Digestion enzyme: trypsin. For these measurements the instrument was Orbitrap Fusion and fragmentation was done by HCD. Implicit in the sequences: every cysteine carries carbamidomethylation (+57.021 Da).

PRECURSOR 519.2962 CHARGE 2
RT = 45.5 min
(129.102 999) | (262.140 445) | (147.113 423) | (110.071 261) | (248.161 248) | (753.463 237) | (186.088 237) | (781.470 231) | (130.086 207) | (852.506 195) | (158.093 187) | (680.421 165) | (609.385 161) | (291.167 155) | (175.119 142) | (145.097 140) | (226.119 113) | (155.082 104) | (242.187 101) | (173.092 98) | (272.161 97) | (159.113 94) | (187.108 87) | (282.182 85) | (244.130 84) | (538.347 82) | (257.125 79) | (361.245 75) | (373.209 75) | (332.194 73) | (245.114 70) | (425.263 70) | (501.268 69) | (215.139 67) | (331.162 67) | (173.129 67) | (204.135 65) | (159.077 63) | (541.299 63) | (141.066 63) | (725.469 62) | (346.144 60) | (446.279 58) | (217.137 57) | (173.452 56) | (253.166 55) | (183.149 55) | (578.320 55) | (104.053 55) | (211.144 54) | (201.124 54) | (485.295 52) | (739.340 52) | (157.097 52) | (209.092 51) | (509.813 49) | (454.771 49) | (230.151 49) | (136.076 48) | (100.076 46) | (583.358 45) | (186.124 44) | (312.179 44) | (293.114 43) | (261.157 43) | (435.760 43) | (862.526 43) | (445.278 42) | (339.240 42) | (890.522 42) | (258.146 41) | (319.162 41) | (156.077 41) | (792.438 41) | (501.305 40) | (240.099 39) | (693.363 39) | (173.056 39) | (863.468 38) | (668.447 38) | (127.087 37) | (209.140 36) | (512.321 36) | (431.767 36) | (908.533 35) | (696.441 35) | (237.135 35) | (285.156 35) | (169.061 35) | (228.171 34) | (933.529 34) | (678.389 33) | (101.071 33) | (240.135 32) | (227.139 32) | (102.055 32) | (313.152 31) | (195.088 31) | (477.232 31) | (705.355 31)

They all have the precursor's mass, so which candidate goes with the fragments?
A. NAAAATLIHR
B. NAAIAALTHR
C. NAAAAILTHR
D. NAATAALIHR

D, peptide NAATAALIHR. b and y ions matched to peaks: 9 for A, 7 for B, 7 for C and 11 for D.

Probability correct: 0.99
Ion assignments: 110.071 = immonium H, 158.093 = a2, 169.061 = b2-NH3, 175.119 = y1, 186.088 = b2, 226.119 = int(AAT-H2O), 240.099 = b3-NH3, 244.130 = int(AAT), 257.125 = b3, 312.179 = y2, 425.263 = y3, 538.347 = y4, 609.385 = y5, 680.421 = y6, 781.470 = y7, 852.506 = y8, 863.468 = b9